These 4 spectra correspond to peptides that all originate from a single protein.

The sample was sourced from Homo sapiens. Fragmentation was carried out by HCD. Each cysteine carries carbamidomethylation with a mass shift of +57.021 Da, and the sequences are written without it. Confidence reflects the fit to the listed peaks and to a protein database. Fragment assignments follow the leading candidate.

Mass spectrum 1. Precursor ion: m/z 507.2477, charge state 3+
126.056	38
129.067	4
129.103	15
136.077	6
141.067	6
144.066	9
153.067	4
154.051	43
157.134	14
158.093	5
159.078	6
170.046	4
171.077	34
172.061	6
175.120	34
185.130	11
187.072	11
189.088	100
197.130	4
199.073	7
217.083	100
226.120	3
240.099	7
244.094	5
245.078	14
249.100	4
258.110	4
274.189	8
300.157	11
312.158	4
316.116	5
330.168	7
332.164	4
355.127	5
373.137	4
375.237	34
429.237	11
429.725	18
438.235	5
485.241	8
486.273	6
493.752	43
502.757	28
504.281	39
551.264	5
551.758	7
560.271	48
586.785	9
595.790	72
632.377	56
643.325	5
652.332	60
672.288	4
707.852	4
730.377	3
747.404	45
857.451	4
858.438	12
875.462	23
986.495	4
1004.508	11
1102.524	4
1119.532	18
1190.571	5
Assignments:
157.134 LA-CO internal
158.093 y1-NH3+
159.078 AD-CO internal
175.120 y1+
185.130 LA internal
187.072 AD internal
189.088 a2+
199.073 b2-H2O+
217.083 b2+
240.099 EQ-H2O internal
244.094 QD internal
245.078 DE internal
258.110 EQ internal
274.189 y2+
300.157 LAD internal
312.158 b3-H2O+
316.116 ADE internal
330.168 b3+
355.127 DEQ-H2O internal
373.137 DEQ internal
375.237 y3+
429.725 y7-NH3++
438.235 y7++
486.273 y4-H2O+
493.752 y8-H2O++
502.757 y8++
504.281 y4+
551.264 y9-H2O++
551.758 y9-NH3++
560.271 y9++
586.785 y10-H2O++
595.790 y10++
632.377 y5+
643.325 y11-H2O++
652.332 y11++
707.852 y12-H2O++
730.377 y6-NH3+
747.404 y6+
857.451 y7-H2O+
858.438 y7-NH3+
875.462 y7+
986.495 y8-H2O+
1004.508 y8+
1119.532 y9+
1190.571 y10+
Assignment: SELADEQDKETVR [0.99]

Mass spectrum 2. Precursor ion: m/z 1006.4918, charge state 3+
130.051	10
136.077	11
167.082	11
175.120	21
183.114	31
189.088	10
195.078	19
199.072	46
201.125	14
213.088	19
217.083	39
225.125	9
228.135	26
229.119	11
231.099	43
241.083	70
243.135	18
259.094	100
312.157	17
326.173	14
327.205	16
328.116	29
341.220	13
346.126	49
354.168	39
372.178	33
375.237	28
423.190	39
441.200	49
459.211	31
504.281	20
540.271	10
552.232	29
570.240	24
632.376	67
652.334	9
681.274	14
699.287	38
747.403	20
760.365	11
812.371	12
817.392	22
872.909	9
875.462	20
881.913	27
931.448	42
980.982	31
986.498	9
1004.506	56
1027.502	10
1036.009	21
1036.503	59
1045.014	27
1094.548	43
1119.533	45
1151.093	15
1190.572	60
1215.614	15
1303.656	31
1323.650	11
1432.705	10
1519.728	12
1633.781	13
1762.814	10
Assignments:
175.120 y1+
183.114 LS-H2O internal
189.088 SE-CO internal
199.072 SE-H2O internal
201.125 LS internal
217.083 SE internal
225.125 EL-H2O internal
228.135 VQ internal
229.119 VE internal
231.099 a2+
241.083 b2-H2O+
243.135 EL internal
259.094 b2+
327.205 VQV internal
328.116 SEE-H2O internal
341.220 LVQ internal
346.126 SEE internal
354.168 b3-H2O+
372.178 b3+
375.237 y3+
441.200 b4-H2O+
459.211 b4+
504.281 y4+
570.240 b5-H2O+
632.376 y5+
652.334 y11++
699.287 b6-H2O+
747.403 y6+
760.365 y13++
812.371 b7-H2O+
817.392 y14++
872.909 y15-H2O++
875.462 y7+
881.913 y15++
931.448 y16++
980.982 y17++
986.498 y8-H2O+
1004.506 y8+
1036.009 y18-H2O++
1036.503 y18-NH3++
1045.014 y18++
1094.548 y19++
1119.533 y9+
1151.093 y20++
1190.572 y10+
1215.614 y21++
1303.656 y11+
1323.650 y23++
1432.705 y12+
1519.728 y13+
1633.781 y14+
1762.814 y15+
Assignment: Q[Deamidated]ELSEELVQVVENSELADEQDKETVR [0.99]

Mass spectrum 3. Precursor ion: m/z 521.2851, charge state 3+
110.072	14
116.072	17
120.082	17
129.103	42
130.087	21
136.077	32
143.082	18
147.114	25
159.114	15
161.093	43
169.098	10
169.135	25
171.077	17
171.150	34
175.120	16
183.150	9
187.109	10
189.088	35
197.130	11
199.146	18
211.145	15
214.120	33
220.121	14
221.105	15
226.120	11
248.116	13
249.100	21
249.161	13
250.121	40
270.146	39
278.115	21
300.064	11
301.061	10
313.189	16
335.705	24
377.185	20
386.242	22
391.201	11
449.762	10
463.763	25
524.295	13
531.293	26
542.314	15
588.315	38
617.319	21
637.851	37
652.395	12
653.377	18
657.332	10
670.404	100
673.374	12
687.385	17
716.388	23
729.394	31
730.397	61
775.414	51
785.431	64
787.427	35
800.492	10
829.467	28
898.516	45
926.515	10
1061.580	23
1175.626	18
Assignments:
129.103 y1-H2O+
130.087 y1-NH3+
136.077 Imm-Y
143.082 AA internal
147.114 y1+
159.114 SV-CO internal
161.093 a2+
169.098 PA internal
171.077 b2-H2O+
171.150 VV-CO internal
187.109 SV internal
189.088 b2+
199.146 VV internal
214.120 VN internal
250.121 NY-CO internal
270.146 b3-H2O+
278.115 NY internal
313.189 VVN internal
335.705 y6++
377.185 VNY internal
386.242 y4+
391.201 NYI internal
449.762 y8++
531.293 y9++
588.315 y10++
637.851 y11++
653.377 y6-NH3+
670.404 y6+
687.385 y12++
785.431 y7+
898.516 y8+
1061.580 y9+
1175.626 y10+
Assignment: TSVVNYIDQRPAAK [0.99]

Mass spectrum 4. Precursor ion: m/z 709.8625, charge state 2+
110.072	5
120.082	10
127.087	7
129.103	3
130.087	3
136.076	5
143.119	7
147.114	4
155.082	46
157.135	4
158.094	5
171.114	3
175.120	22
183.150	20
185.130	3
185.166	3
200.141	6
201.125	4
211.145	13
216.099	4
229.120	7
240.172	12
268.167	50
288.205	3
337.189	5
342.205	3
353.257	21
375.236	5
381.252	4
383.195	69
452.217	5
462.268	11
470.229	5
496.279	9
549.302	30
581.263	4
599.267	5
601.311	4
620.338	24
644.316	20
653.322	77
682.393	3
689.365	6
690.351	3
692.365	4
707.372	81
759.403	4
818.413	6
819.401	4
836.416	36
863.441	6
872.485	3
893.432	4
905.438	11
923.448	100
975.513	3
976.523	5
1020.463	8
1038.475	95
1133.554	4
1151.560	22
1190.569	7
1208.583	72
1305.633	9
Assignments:
127.087 PG-CO internal
143.119 GL-CO internal
155.082 PG internal
158.094 y1-NH3+
171.114 GL internal
175.120 y1+
183.150 a2+
201.125 SI internal
211.145 b2+
229.120 LD internal
240.172 a3+
268.167 b3+
288.205 y2+
353.257 a4+
375.236 y3+
381.252 b4+
383.195 PGLD internal
462.268 y4+
470.229 PGLDS internal
496.279 b5+
549.302 y5+
599.267 PGLDSE internal
620.338 y6+
644.316 y13-H2O++
653.322 y13++
689.365 y7-H2O+
690.351 y7-NH3+
707.372 y7+
818.413 y8-H2O+
836.416 y8+
905.438 y9-H2O+
923.448 y9+
1020.463 y10-H2O+
1038.475 y10+
1133.554 y11-H2O+
1151.560 y11+
1190.569 y12-H2O+
1208.583 y12+
1305.633 y13+
Assignment: LPGLDSESASSSIR [0.99]

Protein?
Proton-activated chloride channel (PACC1, Q9H813).

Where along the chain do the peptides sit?
QELSEELVQVVENSELADEQDKETVR (11-36), SELADEQDKETVR (24-36), LPGLDSESASSSIR (43-56), TSVVNYIDQRPAAK (262-275).

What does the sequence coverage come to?
The coverage comes to 54 of 350 residues, or 15%.